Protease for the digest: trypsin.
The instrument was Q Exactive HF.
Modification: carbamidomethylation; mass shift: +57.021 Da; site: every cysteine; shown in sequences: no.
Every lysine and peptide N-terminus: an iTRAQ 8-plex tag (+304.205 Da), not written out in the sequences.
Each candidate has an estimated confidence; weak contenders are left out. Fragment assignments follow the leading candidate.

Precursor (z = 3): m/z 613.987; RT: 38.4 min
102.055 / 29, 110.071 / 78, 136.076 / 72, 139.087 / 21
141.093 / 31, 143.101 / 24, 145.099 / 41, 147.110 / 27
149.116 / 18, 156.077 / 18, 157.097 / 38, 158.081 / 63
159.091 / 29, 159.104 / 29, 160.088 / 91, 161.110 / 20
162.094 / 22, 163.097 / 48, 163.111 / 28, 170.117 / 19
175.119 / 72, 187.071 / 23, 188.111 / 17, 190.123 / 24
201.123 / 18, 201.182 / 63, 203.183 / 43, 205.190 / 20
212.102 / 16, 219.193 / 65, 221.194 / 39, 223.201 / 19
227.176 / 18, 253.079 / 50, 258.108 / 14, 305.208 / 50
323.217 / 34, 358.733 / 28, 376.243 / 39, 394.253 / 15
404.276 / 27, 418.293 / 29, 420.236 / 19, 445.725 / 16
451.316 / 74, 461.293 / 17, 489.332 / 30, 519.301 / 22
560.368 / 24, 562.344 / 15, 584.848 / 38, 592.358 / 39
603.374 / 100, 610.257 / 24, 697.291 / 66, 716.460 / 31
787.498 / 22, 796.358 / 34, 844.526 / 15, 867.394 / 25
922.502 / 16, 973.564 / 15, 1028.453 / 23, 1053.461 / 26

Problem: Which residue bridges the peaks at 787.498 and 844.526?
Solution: The step is 57.028; glycine (G) has residue mass 57.021 and matches it.

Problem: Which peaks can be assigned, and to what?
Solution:
175.12: y1
610.26: y5
697.29: y6
796.36: y7
867.39: y8
1053.46: y10
376.24: b1
489.33: b2
603.37: b3
716.46: b4
787.50: b5
844.53: b6
973.56: b7
258.11: int AGE
102.06: imm. E

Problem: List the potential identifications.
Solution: AINLAGEAVSSCSTR - 0.99

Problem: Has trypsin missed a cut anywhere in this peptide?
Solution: None present.

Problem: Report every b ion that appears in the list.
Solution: b1, b2, b3, b4, b5, b6 and b7.

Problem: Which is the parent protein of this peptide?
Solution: I-connectin (C7M84_016129, A0A3R7NSY1), residues 2512 to 2526; the same sequence is also encoded elsewhere (other genes: 1).

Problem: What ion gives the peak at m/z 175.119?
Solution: The peak at m/z 175.119 is the ion y1, which here means the last residue (R), charge 1+.